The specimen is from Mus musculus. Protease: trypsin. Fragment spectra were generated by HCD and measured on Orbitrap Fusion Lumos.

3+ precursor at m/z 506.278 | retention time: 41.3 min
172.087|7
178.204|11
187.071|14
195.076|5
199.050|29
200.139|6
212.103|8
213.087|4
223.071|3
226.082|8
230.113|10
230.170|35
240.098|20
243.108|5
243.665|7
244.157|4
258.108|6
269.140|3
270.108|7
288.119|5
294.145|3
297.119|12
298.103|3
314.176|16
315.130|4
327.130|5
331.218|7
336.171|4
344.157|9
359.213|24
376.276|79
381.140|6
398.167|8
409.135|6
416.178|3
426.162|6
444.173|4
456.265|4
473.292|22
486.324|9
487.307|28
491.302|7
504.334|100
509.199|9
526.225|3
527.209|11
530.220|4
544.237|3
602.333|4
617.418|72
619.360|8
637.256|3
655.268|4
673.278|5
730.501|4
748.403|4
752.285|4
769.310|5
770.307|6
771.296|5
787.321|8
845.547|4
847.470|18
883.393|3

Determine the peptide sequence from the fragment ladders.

Precursor m/z = 506.278, charge = 3+, neutral mass = 1515.812 Da.

y ions in order from the C-terminus, measured from water plus a proton (19.018):
y1 376.276: +357.258 = K(+229.16)
y2 504.334: +128.058 = Q
y3 617.418: +113.084 = L/I
y4 730.501: +113.083 = L/I
Last y ion to MH+: 786.32 = an unresolved gap

The b series is read from the N-terminus and starts from a proton (1.007):
b2 258.108: +257.101 = a gap that may be A + W, or C(+57.02) + P, or E + Q (this step gives no order)
b3 315.130: +57.022 = G
b4 444.173: +129.043 = E
b6 673.278: +229.105 = a gap that may be Q + T (this step gives no order)
b7 787.321: +114.043 = N

From these steps alone: <gap 257.101>GE<gap 229.105>NLLQK(tmt). Each L may be isoleucine.

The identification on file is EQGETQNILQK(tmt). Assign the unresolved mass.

257.101 Da is EQ, whose residues add up to 257.101.
229.105 Da is TQ, whose residues add up to 229.106.
The peptide's calculated mass is 1515.810 Da.

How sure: 99%
Fragment annotation: int GE at 187.071; a2+ at 230.113; tag ion at 230.170; b2-H2O+ at 240.098; int QN at 243.108; y2-NH3++ at 244.157; b2+ at 258.108; int GET-H2O at 270.108; int GET at 288.119; b3-H2O+ at 297.119; b3-NH3+ at 298.103; b3+ at 315.130; int TQN at 344.157; y1+ at 376.276; a4+ at 416.178; b4-H2O+ at 426.162; b4+ at 444.173; y2-H2O+ at 486.324; y2-NH3+ at 487.307; y2+ at 504.334; b5-H2O+ at 527.209; y3+ at 617.418; b6-H2O+ at 655.268; b6+ at 673.278; y4+ at 730.501; b7-H2O+ at 769.310; b7+ at 787.321